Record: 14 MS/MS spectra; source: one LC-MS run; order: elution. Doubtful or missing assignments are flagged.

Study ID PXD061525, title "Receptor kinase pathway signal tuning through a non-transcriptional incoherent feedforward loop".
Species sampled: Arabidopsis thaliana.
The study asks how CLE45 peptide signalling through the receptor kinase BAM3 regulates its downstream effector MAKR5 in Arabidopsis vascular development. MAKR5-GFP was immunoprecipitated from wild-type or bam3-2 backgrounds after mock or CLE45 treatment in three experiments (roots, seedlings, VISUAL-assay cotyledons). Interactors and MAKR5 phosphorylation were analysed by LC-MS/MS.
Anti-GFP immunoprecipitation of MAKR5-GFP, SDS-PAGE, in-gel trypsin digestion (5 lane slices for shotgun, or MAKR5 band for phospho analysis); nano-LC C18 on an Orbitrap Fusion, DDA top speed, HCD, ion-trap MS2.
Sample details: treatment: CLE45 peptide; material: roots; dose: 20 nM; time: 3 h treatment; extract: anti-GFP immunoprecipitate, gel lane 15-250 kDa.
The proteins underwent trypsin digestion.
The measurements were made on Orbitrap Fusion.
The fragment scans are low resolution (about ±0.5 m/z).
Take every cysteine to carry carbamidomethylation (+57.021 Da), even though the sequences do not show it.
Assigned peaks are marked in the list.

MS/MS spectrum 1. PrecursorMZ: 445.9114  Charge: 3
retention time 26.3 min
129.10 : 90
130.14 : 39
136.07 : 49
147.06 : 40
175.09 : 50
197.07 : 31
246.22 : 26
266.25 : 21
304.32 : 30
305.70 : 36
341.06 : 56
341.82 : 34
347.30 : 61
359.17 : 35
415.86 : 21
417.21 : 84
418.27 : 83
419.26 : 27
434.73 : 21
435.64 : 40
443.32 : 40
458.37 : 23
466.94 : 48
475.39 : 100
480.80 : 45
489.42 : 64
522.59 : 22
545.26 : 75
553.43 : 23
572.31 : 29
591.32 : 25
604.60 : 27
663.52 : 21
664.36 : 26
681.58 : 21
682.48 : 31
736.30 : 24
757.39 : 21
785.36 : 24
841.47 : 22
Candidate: unidentified
Measured neutral mass: 1334.712 Da

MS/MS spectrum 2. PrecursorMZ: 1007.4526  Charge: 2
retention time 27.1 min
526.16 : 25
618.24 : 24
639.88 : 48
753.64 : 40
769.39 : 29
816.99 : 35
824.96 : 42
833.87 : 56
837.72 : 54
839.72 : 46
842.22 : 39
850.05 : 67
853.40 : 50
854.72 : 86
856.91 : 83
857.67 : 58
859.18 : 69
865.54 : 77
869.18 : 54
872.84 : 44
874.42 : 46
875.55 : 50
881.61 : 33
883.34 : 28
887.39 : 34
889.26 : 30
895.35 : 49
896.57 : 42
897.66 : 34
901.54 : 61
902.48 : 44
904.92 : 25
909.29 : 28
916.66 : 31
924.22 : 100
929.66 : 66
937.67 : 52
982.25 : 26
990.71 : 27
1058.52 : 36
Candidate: unknown
Measured neutral mass: 2012.891 Da

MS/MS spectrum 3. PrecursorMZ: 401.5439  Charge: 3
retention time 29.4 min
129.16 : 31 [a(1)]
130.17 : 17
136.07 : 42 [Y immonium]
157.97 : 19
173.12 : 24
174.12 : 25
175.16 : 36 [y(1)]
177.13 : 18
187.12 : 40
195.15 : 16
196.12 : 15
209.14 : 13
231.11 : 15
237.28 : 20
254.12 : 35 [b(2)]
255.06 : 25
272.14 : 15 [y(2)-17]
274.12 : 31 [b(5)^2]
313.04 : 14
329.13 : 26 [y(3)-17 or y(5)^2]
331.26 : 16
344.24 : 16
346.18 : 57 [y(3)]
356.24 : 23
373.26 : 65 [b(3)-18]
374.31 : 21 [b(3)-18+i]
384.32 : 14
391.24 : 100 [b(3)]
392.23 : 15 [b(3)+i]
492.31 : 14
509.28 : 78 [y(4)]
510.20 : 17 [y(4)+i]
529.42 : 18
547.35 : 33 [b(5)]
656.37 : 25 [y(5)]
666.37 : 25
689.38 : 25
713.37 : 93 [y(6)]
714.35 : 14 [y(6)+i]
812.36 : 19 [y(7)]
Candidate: RPHVGFYGNR, probable
Error: -0.5 ppm
Measured neutral mass: 1201.610 Da

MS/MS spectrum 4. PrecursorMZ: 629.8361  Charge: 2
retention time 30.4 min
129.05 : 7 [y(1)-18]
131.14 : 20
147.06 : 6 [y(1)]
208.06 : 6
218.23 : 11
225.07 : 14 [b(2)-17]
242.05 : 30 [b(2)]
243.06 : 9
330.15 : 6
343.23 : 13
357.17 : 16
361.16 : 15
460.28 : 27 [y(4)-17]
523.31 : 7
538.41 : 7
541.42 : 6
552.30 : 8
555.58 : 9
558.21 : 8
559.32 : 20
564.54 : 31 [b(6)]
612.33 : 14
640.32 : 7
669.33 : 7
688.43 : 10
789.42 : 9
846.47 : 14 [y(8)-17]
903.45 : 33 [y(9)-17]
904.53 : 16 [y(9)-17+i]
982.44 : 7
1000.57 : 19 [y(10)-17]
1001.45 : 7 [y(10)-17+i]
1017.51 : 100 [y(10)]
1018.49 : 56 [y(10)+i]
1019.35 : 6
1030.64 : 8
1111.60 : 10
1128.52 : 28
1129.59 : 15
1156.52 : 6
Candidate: KLPGPAAM(ox)AQMK, outside chance; else KLPGPAAMAQM(ox)K, outside chance
The fragments leave the site open.
Measured neutral mass: 1257.658 Da

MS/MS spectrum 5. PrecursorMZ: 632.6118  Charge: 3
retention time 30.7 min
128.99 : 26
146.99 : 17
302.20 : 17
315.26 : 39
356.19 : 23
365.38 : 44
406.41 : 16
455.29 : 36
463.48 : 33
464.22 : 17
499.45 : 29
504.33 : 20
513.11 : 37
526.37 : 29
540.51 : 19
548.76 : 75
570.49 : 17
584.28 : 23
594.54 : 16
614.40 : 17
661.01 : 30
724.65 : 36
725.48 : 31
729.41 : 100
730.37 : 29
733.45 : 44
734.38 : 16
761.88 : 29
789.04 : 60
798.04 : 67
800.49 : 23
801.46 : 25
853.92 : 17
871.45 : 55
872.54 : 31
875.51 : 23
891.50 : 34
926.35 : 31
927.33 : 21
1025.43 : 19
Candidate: no confident match
Measured neutral mass: 1894.814 Da

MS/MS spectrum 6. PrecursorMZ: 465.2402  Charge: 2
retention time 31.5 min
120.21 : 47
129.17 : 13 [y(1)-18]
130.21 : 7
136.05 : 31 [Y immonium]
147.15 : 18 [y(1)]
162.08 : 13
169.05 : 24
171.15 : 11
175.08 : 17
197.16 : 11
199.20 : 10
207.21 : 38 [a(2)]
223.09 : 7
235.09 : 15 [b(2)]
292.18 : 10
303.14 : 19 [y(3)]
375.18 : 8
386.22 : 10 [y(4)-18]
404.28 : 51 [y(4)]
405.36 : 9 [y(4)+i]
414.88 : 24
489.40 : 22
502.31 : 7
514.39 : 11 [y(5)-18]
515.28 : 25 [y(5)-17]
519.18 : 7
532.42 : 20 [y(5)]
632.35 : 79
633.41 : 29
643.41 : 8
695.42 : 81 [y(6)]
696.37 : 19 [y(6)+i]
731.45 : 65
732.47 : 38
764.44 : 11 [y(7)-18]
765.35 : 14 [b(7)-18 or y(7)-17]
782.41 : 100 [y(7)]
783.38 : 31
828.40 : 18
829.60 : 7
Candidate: FSYQTGVK, secure
Error: +0.4 ppm
Measured neutral mass: 928.466 Da

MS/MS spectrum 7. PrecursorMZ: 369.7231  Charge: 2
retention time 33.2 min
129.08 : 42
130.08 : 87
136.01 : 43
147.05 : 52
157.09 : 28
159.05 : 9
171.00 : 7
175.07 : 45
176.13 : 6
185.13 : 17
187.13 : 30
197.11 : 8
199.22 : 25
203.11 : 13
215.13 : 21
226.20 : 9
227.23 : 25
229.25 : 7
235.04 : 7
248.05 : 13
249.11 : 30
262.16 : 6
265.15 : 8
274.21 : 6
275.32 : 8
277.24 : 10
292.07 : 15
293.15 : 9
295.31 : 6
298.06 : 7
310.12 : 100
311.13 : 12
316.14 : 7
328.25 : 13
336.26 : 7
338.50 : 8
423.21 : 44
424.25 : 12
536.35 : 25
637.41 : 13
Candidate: no peptide assigned
Measured neutral mass: 737.432 Da

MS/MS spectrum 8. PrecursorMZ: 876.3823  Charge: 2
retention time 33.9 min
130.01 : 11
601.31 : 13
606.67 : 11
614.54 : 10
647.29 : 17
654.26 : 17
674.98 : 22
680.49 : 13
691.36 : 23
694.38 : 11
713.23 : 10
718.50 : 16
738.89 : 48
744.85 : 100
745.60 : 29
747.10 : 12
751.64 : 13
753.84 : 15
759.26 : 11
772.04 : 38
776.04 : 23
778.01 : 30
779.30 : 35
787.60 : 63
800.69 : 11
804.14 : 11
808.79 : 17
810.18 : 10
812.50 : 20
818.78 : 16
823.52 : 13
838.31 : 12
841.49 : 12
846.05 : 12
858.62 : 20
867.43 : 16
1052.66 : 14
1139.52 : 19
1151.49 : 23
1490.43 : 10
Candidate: no peptide assigned
Measured neutral mass: 1750.750 Da

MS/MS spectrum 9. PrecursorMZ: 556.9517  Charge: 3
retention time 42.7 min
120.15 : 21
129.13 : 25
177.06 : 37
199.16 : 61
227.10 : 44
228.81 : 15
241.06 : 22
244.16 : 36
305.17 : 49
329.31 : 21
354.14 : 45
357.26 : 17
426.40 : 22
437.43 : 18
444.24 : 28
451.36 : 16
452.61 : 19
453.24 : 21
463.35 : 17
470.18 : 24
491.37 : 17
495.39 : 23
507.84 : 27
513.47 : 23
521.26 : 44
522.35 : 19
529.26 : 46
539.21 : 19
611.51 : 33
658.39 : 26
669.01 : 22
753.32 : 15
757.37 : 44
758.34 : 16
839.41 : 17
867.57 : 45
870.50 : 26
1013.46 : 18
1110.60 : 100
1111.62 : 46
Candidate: no reliable match
Measured neutral mass: 1667.833 Da

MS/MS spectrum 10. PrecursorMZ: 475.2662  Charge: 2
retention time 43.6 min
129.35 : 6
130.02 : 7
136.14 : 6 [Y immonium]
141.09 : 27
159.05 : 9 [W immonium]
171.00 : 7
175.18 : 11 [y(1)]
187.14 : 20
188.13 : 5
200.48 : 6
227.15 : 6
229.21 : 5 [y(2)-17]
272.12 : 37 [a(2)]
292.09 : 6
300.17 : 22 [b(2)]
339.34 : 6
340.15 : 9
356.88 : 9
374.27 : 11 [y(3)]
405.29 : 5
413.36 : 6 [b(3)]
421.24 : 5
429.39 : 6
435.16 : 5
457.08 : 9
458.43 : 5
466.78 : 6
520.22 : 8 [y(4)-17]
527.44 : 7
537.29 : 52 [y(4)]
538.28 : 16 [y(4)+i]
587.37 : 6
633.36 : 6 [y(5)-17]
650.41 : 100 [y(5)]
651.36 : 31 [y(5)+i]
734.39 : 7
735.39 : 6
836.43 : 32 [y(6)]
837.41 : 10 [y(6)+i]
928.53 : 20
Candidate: LWIYQAR, probable
Error: -0.3 ppm
Measured neutral mass: 948.518 Da

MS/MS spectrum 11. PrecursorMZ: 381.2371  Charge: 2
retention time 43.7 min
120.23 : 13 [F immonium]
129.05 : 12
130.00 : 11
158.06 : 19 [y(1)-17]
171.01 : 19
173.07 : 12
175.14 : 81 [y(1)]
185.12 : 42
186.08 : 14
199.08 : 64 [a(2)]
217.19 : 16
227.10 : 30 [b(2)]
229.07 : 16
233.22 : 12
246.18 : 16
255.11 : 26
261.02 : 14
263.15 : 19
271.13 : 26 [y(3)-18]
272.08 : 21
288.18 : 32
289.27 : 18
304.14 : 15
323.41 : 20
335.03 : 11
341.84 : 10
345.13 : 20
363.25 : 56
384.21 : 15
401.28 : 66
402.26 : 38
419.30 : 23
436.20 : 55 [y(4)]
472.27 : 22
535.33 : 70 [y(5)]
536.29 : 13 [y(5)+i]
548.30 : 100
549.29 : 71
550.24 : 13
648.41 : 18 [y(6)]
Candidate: LLVFGGR, probable
Error: +0.1 ppm
Measured neutral mass: 760.460 Da

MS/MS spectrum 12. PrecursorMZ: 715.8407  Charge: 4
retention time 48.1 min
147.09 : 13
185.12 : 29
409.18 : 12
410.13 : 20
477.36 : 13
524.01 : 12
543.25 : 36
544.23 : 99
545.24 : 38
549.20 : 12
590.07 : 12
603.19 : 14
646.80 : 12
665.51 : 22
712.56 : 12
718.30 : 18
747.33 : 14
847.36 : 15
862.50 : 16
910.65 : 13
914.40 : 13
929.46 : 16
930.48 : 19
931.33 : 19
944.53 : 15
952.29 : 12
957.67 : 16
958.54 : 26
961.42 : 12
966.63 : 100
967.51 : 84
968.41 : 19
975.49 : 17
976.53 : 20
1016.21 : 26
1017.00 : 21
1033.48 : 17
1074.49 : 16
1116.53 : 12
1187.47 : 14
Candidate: unknown
Measured neutral mass: 2859.334 Da

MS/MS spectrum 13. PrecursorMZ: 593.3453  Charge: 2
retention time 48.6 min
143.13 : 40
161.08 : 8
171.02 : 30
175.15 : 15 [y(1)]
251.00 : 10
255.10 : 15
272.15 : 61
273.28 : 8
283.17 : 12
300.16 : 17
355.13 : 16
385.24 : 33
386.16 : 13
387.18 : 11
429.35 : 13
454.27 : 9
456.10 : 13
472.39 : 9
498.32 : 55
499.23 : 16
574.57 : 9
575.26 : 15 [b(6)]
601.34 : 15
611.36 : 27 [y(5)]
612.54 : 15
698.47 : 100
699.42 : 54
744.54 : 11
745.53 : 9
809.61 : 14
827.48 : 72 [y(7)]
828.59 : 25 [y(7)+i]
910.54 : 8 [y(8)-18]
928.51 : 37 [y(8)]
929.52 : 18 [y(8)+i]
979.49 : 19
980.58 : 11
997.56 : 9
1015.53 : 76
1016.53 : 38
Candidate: VSATSEPLLLR, uncertain; else VASTSEPLLLR, outside chance
The order of two neighbouring residues is in doubt.
Measured neutral mass: 1184.676 Da

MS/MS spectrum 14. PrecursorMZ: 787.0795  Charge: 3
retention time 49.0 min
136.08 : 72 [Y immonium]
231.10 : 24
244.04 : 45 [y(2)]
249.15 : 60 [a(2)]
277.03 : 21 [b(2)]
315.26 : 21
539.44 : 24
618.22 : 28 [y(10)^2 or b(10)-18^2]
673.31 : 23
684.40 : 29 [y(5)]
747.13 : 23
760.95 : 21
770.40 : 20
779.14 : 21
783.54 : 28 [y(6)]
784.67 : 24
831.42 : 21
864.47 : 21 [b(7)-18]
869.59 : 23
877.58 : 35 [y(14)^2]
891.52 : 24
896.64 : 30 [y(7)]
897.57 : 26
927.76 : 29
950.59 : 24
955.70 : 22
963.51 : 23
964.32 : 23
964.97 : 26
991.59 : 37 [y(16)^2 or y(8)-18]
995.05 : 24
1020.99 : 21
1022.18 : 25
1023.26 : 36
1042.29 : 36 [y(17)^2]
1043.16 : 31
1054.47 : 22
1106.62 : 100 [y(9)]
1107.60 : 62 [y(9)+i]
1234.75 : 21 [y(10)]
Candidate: YLTEVEFDQKPIIVYNYPK, secure
Error: +0.8 ppm
Measured neutral mass: 2358.217 Da